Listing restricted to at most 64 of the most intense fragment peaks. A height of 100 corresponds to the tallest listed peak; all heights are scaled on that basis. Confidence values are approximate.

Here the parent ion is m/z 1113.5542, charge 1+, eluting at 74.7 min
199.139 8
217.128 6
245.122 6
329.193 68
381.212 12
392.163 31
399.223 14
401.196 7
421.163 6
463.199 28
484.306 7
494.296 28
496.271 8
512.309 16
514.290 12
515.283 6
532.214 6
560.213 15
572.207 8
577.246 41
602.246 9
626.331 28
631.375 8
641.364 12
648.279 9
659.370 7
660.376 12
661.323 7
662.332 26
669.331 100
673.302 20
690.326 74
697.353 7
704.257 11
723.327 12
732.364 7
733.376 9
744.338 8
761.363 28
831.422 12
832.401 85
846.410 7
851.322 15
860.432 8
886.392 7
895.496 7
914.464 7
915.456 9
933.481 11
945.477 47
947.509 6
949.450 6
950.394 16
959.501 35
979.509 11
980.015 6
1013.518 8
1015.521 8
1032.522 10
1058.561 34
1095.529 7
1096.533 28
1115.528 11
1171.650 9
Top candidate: TPLSLFGDTY (fairly high, 90%)
Elemental formula: C52H76N10O17; Precursor mass error: +7.1 ppm; Matched intensity: 13%; Bond coverage: 5 of 9; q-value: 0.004; Protein match: 3-hydroxyanthranilate 3,4-dioxygenase (HAAO, P46952); Position in protein: 198-207; Organism: Homo sapiens; Neutral mass: 1112.547 Da; Residues whose order the peaks leave open: T1-P2, L3-S4, G7-D8, T9-Y10
Fragment annotation:
  399.223 b4
  494.296 b5-H2O
  512.309 b5
  602.246 y5
  641.364 b6-H2O
  659.370 b6
  831.422 b8
  914.464 b9-H2O
  915.456 y8
  1095.529 prec-H2O
  1096.533 prec-NH3

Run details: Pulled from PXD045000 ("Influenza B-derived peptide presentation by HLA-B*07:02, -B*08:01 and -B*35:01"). Species of origin: Homo sapiens. The sample: strain: C1R.B*35:01; material: B-lymphoblastoid cells; genotype: transfected with HLA-B*35:01; treatment: uninfected; extract: HLA class I peptides immunopurified with W6/32 antibody; fraction: pool 3. Keep in mind that nobody digested this sample with a protease before measuring it. The experiment used Q Exactive as its mass spectrometer.